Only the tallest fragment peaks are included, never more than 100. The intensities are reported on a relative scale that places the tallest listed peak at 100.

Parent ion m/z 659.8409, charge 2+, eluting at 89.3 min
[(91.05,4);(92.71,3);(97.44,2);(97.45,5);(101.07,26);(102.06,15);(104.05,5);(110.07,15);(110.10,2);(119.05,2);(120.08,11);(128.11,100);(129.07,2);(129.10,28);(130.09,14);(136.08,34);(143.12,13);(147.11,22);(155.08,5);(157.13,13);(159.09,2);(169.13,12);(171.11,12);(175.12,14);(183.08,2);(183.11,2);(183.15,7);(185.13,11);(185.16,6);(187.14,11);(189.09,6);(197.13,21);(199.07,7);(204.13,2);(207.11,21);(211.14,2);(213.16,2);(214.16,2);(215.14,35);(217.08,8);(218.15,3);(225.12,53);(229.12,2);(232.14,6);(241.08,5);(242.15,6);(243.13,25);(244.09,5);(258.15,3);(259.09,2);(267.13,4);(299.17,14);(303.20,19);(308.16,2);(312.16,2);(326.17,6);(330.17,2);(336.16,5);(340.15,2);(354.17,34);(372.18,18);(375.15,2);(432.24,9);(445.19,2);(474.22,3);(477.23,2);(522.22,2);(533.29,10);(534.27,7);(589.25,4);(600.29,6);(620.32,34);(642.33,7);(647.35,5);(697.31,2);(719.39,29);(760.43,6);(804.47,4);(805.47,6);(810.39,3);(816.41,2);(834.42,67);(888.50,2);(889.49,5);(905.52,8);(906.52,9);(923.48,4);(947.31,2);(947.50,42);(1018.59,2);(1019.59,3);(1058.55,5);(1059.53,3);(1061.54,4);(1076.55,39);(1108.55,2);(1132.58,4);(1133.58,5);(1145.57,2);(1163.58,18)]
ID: [+42.0106]-LSEIDVSTEGVK
Est. probability: 0.80
Also possible: something else - 0.20
Observed mass: 1317.667 Da
Ion assignments: 147.11 y1+, 303.20 y3+, 432.24 y4+, 620.32 y6+, 719.39 y7+, 834.42 y8+, 947.50 y9+, 1076.55 y10+, 1163.58 y11+, 243.13 b2+, 372.18 b3+, 600.29 b5+, 129.10 y1-H2O+, 130.09 y1-NH3+, 816.41 y8-H2O+, 1059.53 y10-NH3+, 1145.57 y11-H2O+, 225.12 b2-H2O+, 354.17 b3-H2O+, 128.11 a1+, 215.14 a2+, 189.09 int. ST, 199.07 int. SE-H2O, 217.08 int. SE, 229.12 int. ID, 312.16 int. SEI-H2O, 330.17 int. SEI, 375.15 int. STEG, 445.19 int. SEID, 102.06 imm. E

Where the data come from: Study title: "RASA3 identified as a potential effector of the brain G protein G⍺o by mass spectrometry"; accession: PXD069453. Source species: Mus musculus. Digest: trypsin. Spectra from Q Exactive Plus, fragmentation method HCD.